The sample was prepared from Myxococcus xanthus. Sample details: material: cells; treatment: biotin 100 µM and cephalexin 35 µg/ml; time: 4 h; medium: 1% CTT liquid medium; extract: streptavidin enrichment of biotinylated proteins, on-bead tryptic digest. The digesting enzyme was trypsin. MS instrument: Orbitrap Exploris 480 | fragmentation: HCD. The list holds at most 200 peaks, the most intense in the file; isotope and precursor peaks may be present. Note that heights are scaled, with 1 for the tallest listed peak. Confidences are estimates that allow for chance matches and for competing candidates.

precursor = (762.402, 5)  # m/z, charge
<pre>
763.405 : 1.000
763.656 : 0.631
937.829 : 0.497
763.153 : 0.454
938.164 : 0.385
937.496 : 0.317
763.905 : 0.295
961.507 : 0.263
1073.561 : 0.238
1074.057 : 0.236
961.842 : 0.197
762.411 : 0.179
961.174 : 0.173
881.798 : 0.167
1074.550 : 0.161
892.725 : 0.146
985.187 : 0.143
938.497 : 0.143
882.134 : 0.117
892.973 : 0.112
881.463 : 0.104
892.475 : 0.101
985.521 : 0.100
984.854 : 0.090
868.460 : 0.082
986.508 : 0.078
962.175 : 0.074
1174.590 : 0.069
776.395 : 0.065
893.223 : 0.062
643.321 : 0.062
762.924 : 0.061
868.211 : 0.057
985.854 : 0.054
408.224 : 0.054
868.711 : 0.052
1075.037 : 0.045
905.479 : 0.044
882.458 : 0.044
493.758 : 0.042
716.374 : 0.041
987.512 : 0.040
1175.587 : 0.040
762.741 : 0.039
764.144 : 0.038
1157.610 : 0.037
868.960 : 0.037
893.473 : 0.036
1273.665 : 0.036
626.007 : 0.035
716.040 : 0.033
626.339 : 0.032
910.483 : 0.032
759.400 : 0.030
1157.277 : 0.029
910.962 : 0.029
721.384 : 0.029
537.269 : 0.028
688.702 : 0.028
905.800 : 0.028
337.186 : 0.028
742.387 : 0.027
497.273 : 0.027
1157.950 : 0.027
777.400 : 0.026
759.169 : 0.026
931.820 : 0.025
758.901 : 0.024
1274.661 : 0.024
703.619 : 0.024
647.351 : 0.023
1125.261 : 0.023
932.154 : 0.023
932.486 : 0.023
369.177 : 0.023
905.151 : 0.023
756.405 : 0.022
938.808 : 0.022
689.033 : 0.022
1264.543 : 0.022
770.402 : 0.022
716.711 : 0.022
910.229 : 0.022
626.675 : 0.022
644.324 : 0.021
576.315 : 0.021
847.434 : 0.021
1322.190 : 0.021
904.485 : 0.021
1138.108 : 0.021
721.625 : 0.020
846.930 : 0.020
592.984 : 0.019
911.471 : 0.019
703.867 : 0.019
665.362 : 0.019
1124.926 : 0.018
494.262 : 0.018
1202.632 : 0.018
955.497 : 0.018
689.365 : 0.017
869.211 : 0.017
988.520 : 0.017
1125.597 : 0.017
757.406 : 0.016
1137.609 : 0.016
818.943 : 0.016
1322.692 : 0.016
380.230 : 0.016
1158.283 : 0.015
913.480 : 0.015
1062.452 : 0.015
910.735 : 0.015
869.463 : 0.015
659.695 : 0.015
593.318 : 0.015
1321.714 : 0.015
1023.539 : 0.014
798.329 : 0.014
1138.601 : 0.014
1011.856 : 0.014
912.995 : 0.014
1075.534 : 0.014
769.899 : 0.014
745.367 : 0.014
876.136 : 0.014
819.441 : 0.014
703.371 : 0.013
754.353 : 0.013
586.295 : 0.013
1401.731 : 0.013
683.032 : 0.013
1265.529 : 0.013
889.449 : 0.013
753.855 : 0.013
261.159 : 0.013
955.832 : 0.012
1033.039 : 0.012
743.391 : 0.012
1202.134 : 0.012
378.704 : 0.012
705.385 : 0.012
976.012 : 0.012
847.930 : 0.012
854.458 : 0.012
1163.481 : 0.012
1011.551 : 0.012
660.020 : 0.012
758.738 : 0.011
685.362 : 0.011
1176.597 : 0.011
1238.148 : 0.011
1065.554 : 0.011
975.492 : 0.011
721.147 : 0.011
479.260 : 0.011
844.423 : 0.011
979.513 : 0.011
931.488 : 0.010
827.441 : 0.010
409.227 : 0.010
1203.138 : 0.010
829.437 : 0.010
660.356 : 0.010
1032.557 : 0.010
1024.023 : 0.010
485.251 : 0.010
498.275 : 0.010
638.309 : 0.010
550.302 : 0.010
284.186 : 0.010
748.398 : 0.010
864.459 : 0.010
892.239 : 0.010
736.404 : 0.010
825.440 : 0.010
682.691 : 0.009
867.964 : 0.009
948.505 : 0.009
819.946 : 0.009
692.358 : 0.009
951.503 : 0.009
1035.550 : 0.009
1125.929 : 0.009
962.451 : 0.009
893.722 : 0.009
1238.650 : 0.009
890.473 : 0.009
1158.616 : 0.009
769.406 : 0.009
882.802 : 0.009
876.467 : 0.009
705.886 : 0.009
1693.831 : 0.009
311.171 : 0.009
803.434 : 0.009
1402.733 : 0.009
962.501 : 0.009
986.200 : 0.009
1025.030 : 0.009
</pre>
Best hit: none found